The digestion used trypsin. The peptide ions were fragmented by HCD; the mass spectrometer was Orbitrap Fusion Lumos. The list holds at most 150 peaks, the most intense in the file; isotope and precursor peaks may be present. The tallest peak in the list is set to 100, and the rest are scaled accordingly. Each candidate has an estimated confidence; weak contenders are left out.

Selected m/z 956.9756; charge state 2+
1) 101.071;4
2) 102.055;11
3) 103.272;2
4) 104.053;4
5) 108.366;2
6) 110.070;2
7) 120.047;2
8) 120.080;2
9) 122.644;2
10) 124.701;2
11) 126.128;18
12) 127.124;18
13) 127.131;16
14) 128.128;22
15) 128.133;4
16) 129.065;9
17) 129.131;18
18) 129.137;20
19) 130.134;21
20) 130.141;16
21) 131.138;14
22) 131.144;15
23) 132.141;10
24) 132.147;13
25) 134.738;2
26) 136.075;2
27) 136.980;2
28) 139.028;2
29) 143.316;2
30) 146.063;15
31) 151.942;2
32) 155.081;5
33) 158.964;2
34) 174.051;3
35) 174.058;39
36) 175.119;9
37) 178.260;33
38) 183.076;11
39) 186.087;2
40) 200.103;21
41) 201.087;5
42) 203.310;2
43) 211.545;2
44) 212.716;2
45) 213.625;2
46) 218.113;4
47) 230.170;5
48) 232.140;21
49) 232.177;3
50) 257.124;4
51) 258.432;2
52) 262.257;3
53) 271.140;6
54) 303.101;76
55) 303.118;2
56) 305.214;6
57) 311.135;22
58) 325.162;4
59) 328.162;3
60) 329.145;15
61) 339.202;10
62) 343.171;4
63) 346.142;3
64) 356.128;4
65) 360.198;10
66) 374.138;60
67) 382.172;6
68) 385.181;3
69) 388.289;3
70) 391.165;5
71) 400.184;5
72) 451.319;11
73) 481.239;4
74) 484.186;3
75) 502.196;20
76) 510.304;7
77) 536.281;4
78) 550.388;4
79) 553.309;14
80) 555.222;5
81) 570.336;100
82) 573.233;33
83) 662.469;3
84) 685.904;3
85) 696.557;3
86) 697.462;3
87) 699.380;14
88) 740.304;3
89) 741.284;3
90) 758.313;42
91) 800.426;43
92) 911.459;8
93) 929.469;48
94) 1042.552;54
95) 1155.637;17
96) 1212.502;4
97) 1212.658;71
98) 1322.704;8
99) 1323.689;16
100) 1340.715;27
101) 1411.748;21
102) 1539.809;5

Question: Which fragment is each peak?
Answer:
y1+ +R	175.119
y2+ +G	232.140
y3+ +Q	360.198
y5+ +PL	570.336
y6+ +E	699.380
y7+ +T	800.426
y8+ +E	929.469
y9+ +L	1042.552
y10+ +L	1155.637
y11+ +G	1212.658
y12+ +Q	1340.715
y13+ +A	1411.748
y14+ +Q	1539.809
b1+ +[Acetyl]-M	174.058
b2+ +E	303.101
b3+ +A	374.138
b4+ +Q	502.196
b5+ +A	573.233
b7+ +QG	758.313
y3-NH3+	343.171
y5-NH3+	553.309
y8-H2O+	911.459
y12-H2O+	1322.704
y12-NH3+	1323.689
b3-H2O+	356.128
b4-H2O+	484.186
b5-H2O+	555.222
b7-H2O+	740.304
b7-NH3+	741.284
a1+	146.063
a3+	346.142
int(EA-H2O)	183.076
int(QG)	186.087
int(AQ)	200.103
int(EA)	201.087
int(AQG)	257.124
int(AQA)	271.140
int(EAQ-H2O)	311.135
int(QAQ)	328.162
int(EAQ)	329.145
int(PLQ)	339.202
int(QAQG)	385.181
int(EAQA)	400.184
immonium Q	101.071
immonium E	102.055
immonium M	104.053
reporter ion	126.128
reporter ion	127.124
reporter ion	127.131
reporter ion	128.128
reporter ion	128.133
reporter ion	129.131
reporter ion	129.137
reporter ion	130.134
reporter ion	130.141
reporter ion	131.138
reporter ion	131.144
reporter ion	132.141
reporter ion	132.147

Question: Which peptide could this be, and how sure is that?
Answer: [Acetyl]-MEAQAQGLLETEPLQGR
Match confidence: secure, 99%

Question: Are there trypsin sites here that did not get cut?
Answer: Zero missed sites.

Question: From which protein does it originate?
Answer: Tumor protein D53 (Tpd52l1, O54818), residues 1 to 17.